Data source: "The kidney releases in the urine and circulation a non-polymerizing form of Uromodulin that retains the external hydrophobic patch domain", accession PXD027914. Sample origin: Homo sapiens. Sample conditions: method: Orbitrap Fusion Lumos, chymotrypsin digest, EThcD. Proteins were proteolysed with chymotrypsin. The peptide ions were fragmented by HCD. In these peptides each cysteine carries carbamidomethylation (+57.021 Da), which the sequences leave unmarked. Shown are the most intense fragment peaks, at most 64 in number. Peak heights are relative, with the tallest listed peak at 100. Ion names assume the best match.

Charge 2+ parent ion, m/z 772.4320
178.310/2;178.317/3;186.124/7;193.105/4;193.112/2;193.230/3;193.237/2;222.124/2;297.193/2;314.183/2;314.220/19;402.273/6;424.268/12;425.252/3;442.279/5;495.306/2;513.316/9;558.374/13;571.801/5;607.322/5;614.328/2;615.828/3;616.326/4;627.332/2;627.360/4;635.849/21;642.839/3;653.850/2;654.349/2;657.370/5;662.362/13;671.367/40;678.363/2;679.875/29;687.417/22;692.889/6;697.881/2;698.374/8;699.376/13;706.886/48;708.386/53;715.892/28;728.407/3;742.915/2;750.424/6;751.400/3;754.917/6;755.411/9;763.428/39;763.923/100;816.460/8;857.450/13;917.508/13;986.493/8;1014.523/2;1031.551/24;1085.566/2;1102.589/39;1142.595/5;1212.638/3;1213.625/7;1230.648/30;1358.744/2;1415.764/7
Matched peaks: 402.27 -> y4, 558.37 -> y5, 687.42 -> y6, 816.46 -> y7, 917.51 -> y8, 1031.55 -> y9, 1102.59 -> y10, 1230.65 -> y11, 615.83 -> y11(2+), 1358.74 -> y12, 679.88 -> y12(2+), 1415.76 -> y13, 708.39 -> y13(2+), 186.12 -> b2, 314.22 -> b3, 442.28 -> b4, 513.32 -> b5, 627.36 -> b6, 728.41 -> b7, 857.45 -> b8, 986.49 -> b9, 1142.60 -> b10, 571.80 -> b10(2+), 635.85 -> b11(2+), 671.37 -> b12(2+), 706.89 -> b13(2+), 1014.52 -> y9-17, 1085.57 -> y10-17, 1212.64 -> y11-18, 1213.63 -> y11-17, 699.38 -> y13-18(2+), 297.19 -> b3-17, 424.27 -> b4-18, 425.25 -> b4-17, 495.31 -> b5-18, 627.33 -> b11-17(2+), 662.36 -> b12-18(2+), 697.88 -> b13-18(2+), 698.37 -> b13-17(2+), 763.43 -> precursor-18(2+), 763.92 -> precursor-17(2+), 314.18 -> int(GKQ), 616.33 -> y11(2+) M+1
Top candidate: KGKQANTEERKAAL [99%]
Modifications: none
Molecular formula: C64H114N22O22
Precursor mass error: +1.1 ppm
Bond coverage: 13 of 13
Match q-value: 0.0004
Protein: Gelsolin (GSN, P06396)
Protein positions: 346-359
Species: Homo sapiens
Precursor neutral mass: 1542.849 Da